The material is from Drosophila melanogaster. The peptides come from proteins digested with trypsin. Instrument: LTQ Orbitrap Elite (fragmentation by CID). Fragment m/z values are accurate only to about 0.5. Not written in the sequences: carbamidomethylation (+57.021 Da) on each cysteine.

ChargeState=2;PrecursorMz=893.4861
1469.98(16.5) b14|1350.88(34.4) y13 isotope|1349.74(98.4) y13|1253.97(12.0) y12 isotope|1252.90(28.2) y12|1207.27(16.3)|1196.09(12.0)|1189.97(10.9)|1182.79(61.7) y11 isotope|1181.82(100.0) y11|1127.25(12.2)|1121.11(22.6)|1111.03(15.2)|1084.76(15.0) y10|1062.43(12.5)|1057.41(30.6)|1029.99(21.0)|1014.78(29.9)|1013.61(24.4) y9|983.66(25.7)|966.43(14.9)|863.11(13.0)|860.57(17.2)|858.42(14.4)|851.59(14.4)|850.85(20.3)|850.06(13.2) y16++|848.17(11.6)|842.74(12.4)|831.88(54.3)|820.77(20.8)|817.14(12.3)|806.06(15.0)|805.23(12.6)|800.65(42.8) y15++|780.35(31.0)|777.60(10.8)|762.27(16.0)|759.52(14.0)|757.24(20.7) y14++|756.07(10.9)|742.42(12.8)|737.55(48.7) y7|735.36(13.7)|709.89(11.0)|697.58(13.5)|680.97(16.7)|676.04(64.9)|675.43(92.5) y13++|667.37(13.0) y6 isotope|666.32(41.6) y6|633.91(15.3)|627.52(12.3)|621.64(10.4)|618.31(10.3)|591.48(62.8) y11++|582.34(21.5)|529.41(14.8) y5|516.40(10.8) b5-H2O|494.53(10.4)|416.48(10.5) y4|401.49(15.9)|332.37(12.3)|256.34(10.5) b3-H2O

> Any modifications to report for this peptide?
No, there is none to report.

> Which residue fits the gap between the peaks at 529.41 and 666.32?
The spacing comes out at 136.91. That corresponds to histidine (H), residue mass 137.06.

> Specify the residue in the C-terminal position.
R = arginine.

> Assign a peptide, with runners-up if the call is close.
SVSYPAPAYLAHLVAAR (0.99)

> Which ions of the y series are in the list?
y4, y5, y6, y7, y9, y10, y11, y12, y13, y14, y15 and y16.